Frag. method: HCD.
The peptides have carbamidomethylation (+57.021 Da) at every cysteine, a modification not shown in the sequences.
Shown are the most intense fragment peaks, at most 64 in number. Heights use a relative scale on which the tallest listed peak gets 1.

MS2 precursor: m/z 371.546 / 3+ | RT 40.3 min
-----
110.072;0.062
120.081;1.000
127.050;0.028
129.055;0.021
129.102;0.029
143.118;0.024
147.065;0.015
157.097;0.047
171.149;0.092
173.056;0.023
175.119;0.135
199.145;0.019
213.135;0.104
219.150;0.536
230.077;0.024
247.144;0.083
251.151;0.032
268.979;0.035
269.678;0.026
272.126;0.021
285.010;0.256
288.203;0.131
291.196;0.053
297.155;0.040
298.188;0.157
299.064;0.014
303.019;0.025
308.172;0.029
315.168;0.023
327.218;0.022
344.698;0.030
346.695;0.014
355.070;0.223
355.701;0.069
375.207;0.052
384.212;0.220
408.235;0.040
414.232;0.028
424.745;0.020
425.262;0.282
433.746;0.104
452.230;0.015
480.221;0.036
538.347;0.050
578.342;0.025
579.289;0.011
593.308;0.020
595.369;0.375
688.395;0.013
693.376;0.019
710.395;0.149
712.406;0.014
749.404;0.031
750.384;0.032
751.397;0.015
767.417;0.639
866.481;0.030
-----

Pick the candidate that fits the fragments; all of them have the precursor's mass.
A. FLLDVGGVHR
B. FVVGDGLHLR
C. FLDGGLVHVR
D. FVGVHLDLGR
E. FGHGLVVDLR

B, namely FVVGDGLHLR. b and y ions matched: 1 for A, 15 for B, 1 for C, 6 for D and 4 for E.

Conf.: 0.99
Peak labels:
m/z 110.072: imm. H
m/z 120.081: imm. F
m/z 129.102: int(VG-CO)
m/z 157.097: int(VG)
m/z 171.149: int(VV-CO)
m/z 173.056: int(GD)
m/z 175.119: y1
m/z 199.145: int(VV)
m/z 213.135: y3++
m/z 219.150: a2
m/z 230.077: int(GDG)
m/z 247.144: b2
m/z 251.151: int(LH)
m/z 269.678: y4++
m/z 272.126: int(VGD)
m/z 288.203: y2
m/z 298.188: y5++
m/z 308.172: int(GLH)
m/z 346.695: y6-H2O++
m/z 355.701: y6++
m/z 375.207: y7-H2O++
m/z 384.212: y7++
m/z 408.235: y3-NH3
m/z 424.745: y8-H2O++
m/z 425.262: y3
m/z 433.746: y8++
m/z 538.347: y4
m/z 578.342: y5-NH3
m/z 595.369: y5
m/z 693.376: y6-NH3
m/z 710.395: y6
m/z 749.404: y7-H2O
m/z 750.384: y7-NH3
m/z 767.417: y7
m/z 866.481: y8